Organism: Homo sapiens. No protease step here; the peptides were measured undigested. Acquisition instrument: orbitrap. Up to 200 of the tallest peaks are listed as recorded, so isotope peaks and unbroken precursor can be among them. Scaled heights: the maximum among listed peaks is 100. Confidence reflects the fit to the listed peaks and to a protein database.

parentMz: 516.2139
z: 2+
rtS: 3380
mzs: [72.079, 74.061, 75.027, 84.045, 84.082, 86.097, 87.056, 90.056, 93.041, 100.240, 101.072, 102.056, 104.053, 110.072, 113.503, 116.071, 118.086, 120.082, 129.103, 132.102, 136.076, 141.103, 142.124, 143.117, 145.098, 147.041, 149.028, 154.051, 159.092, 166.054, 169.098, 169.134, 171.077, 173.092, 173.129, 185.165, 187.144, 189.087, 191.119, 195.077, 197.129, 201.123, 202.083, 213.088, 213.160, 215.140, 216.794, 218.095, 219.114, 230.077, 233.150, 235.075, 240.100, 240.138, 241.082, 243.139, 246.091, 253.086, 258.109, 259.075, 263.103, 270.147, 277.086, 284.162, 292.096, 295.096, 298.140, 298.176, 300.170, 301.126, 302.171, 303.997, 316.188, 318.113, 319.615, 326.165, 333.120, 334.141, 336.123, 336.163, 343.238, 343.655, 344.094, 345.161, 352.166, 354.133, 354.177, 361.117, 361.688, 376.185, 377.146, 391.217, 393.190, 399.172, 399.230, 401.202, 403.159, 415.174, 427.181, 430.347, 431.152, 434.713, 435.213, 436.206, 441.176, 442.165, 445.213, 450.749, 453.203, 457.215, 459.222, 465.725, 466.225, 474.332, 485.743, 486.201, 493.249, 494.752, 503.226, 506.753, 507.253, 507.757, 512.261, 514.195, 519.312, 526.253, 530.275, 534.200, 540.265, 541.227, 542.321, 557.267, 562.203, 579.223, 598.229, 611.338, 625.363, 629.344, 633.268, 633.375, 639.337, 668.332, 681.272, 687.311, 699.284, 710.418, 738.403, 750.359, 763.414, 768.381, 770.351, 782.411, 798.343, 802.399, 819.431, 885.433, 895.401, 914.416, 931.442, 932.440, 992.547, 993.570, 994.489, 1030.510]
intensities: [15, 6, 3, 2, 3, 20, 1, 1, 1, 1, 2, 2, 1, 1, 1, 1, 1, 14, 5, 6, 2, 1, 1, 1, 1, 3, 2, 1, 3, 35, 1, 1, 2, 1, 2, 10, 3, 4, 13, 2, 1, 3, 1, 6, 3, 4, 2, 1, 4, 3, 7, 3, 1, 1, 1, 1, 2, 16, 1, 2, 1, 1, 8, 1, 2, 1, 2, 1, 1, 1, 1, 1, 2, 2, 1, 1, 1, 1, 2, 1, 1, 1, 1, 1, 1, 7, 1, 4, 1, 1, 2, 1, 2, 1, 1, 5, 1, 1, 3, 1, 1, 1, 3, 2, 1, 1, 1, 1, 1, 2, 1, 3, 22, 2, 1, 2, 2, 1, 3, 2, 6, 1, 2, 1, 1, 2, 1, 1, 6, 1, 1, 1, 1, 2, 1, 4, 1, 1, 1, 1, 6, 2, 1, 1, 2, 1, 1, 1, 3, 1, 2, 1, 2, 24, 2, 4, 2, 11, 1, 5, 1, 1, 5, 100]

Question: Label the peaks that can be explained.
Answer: 166.054 -> y_1; 253.086 -> y_2; 354.133 -> y_3; 453.203 -> y_4; 219.114 -> b_2; 334.141 -> b_3; 579.223 -> b_5; 102.056 -> y_1-64; 189.087 -> y_2-64; 235.075 -> y_2-18; 336.123 -> y_3-18; 562.203 -> b_5-17; 191.119 -> a_2; 345.161 -> internal-NMV; 361.117 -> internal-DNM; 377.146 -> internal-FDN; 72.079 -> immonium V; 74.061 -> immonium T; 87.056 -> immonium N; 104.053 -> immonium M; 120.082 -> immonium F

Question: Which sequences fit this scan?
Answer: AFDNMVTSM[Oxidation], 0.99

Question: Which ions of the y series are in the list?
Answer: y1, y2, y3 and y4.